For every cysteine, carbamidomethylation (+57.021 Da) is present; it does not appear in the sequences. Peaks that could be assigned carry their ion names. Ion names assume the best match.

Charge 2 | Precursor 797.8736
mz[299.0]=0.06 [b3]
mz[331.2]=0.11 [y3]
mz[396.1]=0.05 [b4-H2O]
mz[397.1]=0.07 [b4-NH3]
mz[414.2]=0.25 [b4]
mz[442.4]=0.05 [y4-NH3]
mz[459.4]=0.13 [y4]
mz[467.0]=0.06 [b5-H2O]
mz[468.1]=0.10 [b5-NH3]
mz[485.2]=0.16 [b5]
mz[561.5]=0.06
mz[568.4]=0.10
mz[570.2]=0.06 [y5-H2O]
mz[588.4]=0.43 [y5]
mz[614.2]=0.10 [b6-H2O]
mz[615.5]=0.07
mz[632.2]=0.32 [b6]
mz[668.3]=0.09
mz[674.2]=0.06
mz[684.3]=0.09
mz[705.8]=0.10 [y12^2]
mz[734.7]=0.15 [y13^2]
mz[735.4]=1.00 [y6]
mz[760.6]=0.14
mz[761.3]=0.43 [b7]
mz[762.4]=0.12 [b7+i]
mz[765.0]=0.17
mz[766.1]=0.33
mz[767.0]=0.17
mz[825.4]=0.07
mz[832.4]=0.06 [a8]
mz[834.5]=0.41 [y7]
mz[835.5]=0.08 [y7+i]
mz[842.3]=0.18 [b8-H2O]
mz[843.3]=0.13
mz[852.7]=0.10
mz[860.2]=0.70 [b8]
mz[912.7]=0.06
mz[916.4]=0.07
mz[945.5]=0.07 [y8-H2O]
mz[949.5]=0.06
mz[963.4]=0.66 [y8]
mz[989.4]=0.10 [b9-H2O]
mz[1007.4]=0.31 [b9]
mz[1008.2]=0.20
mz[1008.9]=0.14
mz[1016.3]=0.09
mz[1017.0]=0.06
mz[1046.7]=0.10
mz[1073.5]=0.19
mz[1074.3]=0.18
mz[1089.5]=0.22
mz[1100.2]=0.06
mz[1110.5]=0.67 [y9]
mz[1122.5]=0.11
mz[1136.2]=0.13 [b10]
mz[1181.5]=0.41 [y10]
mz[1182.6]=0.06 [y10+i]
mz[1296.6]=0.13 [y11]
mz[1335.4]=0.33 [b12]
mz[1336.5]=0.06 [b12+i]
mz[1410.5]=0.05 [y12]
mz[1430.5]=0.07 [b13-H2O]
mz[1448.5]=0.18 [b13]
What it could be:
#1 (+26.02)-TGNDAM(+15.99)EVFEQALK | leaning
Neutral mass: 1593.733 Da

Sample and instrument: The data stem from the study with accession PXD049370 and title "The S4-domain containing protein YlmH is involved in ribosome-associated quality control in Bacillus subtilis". Organism(s): Bacillus subtilis subsp. subtilis str. 168. The sample: strain: 168; material: cells; medium: LB; extract: anti-FLAG affinity pull-down, in-gel tryptic digest. Cleaved with trypsin. The peptides were measured on Q Exactive Plus. Fragment tolerance: 0.5 m/z.